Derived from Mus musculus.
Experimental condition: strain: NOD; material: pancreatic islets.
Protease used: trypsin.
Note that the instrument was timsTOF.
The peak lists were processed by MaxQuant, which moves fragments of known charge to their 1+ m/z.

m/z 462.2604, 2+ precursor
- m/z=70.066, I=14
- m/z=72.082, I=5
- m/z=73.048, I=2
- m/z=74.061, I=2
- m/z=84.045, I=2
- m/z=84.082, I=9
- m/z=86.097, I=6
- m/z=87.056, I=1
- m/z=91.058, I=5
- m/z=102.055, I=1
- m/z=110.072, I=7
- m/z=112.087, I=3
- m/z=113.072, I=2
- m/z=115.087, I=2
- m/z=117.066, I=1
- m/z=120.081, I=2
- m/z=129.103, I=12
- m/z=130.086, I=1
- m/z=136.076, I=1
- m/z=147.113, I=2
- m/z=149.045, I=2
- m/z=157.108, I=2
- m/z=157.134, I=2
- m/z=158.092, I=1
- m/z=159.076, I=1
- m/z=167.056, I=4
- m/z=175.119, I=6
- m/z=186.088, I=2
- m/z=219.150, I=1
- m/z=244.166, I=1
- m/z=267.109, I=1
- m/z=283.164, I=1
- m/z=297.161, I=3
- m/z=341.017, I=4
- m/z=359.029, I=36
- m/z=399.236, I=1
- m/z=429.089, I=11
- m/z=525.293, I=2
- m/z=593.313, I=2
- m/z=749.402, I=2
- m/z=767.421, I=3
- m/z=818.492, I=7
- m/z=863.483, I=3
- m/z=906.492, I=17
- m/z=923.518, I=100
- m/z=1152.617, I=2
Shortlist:
* RLEGHVGR - 0.90
Elemental formula: C38H66N16O11
Precursor mass error: -3.7 ppm
Share of listed intensity explained: 49%
Bonds covered: 4 of 7
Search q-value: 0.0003
Taxon: Mus musculus
Precursor neutral mass: 922.506 Da
Stretches of unproven order: L2-E3, G4-H5, V6-G7
Annotated peaks:
923.52 precursor
110.07 Imm-H
175.12 y1
86.10 Imm-L/I
72.08 Imm-V
112.09 Imm-R-NH3
297.16 b5 2+
767.42 y7
157.11 y1-H2O
593.31 b5
749.40 b7
84.05 Imm-E-H2O
525.29 y5
102.06 Imm-E
399.24 b3
158.09 y1-NH3